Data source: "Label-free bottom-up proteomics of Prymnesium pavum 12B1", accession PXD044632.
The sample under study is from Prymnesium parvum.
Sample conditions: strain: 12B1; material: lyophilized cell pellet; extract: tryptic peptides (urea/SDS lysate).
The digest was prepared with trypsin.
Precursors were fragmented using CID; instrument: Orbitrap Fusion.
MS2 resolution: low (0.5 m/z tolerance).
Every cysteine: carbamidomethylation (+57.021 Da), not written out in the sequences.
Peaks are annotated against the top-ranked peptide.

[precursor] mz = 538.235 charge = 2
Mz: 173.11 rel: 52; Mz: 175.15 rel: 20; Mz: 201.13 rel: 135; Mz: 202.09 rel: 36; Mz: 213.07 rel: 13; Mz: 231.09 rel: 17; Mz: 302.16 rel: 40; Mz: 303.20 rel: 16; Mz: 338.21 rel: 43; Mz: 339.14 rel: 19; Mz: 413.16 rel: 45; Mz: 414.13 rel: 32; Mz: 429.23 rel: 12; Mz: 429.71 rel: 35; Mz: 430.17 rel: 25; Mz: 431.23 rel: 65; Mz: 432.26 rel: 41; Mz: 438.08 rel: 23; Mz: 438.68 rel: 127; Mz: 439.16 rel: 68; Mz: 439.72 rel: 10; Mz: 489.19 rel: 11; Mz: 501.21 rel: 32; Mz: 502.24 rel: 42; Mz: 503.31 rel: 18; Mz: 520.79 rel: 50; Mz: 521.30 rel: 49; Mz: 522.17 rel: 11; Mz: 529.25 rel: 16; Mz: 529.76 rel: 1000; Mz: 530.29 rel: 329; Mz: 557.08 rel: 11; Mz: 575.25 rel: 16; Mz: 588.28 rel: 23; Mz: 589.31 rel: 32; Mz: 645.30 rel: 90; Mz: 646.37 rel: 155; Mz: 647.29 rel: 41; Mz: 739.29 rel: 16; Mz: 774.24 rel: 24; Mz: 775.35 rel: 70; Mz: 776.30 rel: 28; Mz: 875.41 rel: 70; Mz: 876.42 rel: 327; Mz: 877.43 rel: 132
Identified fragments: 175.15 is y1+ +R | 338.21 is y2+ +Y | 501.21 is y3+ +Y | 588.28 is y4+ +S | 645.30 is y5+ +G | 774.24 is y6+ +E | 875.41 is y7+ +T | 438.68 is y7++ | 201.13 is b2+ +AE | 302.16 is b3+ +T | 431.23 is b4+ +E | 575.25 is b6+ +GS | 413.16 is b4-H2O+ | 173.11 is a2+
Top hit: AETEGSYYR, confident
Modifications: none | Chemical formula: C46H66N12O18 | Calculated monoisotopic mass: 1074.4618 Da | Bond coverage: 7 of 8 | Organism: Prymnesium parvum | Stretches of unproven order: A1-E2